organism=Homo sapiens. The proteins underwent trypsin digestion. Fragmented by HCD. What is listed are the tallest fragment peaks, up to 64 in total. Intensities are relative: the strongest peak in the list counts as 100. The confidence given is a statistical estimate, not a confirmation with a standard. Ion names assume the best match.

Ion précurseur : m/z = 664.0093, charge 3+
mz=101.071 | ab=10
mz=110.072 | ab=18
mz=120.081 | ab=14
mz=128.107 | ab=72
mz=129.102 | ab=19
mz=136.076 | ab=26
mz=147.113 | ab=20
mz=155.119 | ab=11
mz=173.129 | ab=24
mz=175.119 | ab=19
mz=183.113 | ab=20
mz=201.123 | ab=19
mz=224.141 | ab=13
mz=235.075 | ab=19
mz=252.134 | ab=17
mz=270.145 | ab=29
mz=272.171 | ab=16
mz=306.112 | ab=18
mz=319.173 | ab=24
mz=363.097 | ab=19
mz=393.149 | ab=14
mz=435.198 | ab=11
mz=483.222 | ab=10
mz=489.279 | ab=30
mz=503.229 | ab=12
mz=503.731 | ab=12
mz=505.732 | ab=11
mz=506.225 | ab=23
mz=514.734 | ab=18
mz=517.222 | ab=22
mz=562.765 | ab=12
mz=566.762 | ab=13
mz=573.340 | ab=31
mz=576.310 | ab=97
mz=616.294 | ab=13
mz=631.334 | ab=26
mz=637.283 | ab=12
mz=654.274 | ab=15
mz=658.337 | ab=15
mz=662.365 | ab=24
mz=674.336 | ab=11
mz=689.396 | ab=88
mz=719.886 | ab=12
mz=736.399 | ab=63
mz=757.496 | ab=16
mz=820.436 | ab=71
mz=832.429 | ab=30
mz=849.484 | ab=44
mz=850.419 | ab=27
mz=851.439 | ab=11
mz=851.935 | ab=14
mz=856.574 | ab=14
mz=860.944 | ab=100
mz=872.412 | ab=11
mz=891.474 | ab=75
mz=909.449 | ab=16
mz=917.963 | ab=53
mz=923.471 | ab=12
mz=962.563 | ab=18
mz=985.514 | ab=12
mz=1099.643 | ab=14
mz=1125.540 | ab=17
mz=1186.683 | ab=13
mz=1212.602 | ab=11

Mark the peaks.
[(101.071, "imm(Q)"), (110.072, "imm(H)"), (128.107, "a1"), (136.076, "imm(Y)"), (175.119, "y1"), (252.134, "b2-H2O"), (270.145, "b2"), (272.171, "y2"), (505.732, "b9-H2O++"), (506.225, "b9-NH3++"), (514.734, "b9++"), (562.765, "b10-NH3++"), (573.340, "y5"), (658.337, "precursor-NH3+++"), (662.365, "y11++"), (719.886, "y12++"), (736.399, "y6"), (832.429, "y14++"), (849.484, "y7"), (851.935, "y15-H2O++"), (860.944, "y15++"), (909.449, "y16-NH3++"), (917.963, "y16++"), (962.563, "y8"), (1099.643, "y9")]

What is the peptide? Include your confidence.
* (ac)-LNGPQDHSHLLYSTIPR, 99%

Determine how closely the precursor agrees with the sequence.
Calculated m/z: 664.0096; error: -0.4 ppm.

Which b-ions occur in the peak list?
b2 and b9.